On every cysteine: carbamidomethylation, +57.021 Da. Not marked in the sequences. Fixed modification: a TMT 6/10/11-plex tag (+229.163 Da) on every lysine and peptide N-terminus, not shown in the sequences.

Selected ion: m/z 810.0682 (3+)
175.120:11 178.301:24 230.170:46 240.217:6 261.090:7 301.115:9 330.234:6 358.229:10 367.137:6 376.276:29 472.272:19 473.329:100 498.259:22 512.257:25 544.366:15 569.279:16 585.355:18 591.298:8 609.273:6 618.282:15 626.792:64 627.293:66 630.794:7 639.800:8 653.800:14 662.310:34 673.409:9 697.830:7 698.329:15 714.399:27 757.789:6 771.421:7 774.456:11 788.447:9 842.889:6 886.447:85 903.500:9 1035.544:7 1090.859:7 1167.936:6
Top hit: QNLEGDHNDAAMETEAPK
How sure: 99%
Modifications: only the fixed ones
Calculated mass: 2427.1742 Da
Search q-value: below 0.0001
From protein: Heat shock 70 kDa protein 4L (Hspa4l, P48722)
Residues whose order the peaks leave open: none
Fragment annotation: 230.17: intact tag | 261.09: int. ME | 301.12: int. NDA | 330.23: a_1 | 358.23: b_1 | 367.14: int. DHN | 376.28: y_1 | 472.27: b_2 | 473.33: y_2 | 512.26: b_7^2+ | 544.37: y_3 | 569.28: b_8^2+ | 585.36: b_3 | 618.28: b_9-NH3^2+ | 626.79: b_9^2+ | 627.29: b_9^2+ iso1 | 653.80: b_10-NH3^2+ | 662.31: b_10^2+ | 673.41: y_4 | 697.83: b_11^2+ | 714.40: b_4 | 771.42: b_5 | 774.46: y_5 | 886.45: b_6 | 903.50: y_6

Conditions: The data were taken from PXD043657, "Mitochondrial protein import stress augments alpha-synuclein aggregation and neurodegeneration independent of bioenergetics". The sample was sourced from Mus musculus. Sample details: material: spinal cord, Triton X-100 insoluble fraction; extract: 0.5% Triton X-100 insoluble fraction. Proteolytic enzyme: trypsin. Note that the instrument was Orbitrap Fusion Lumos.